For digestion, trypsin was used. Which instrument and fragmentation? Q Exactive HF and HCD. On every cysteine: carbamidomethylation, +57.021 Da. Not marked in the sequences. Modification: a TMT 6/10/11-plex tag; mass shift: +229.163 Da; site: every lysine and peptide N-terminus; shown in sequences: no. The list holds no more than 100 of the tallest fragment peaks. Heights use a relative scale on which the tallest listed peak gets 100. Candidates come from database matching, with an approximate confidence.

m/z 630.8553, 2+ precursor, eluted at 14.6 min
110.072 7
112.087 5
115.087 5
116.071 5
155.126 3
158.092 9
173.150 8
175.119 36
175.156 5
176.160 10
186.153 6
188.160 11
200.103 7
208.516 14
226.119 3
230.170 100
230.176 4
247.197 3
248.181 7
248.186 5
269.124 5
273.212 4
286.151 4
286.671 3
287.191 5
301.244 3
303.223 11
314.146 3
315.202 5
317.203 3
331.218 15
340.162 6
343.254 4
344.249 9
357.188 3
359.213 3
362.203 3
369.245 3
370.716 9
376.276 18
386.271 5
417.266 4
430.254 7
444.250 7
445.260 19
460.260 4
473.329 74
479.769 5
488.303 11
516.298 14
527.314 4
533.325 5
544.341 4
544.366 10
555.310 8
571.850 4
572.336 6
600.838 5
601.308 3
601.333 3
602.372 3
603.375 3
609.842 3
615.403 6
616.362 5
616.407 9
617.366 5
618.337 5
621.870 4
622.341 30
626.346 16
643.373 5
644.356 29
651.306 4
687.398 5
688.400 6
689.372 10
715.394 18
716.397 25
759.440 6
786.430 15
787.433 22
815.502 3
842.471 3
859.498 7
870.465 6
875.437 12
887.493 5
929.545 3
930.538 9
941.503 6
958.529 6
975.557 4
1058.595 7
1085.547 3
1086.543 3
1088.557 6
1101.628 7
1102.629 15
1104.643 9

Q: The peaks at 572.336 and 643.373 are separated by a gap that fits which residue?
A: The separation is 71.037, consistent with alanine (A) at residue mass 71.037.

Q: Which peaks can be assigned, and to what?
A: R-17 immonium (112.087) | y1-17 (158.092) | y1 (175.119) | tag ion (230.170) | y2-17 (286.151) | y3-17 (357.188) | b5-17^2 (362.203) | b5^2 (370.716) | b1 (386.271) | b6^2 (444.250) | b7^2 (479.769) | a3 (544.341) | b3-17 (555.310) | b3 (572.336) | y5-17 (601.308) | y5 (618.337) | precursor-17^2 (622.341) | b4-17 (626.346) | b4 (643.373) | y6 (689.372) | a6 (859.498) | b6-17 (870.465) | y8 (875.437) | b6 (887.493) | a7 (930.538) | b7-17 (941.503) | b7 (958.529)

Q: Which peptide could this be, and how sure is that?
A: RGEAPFAQR [99%]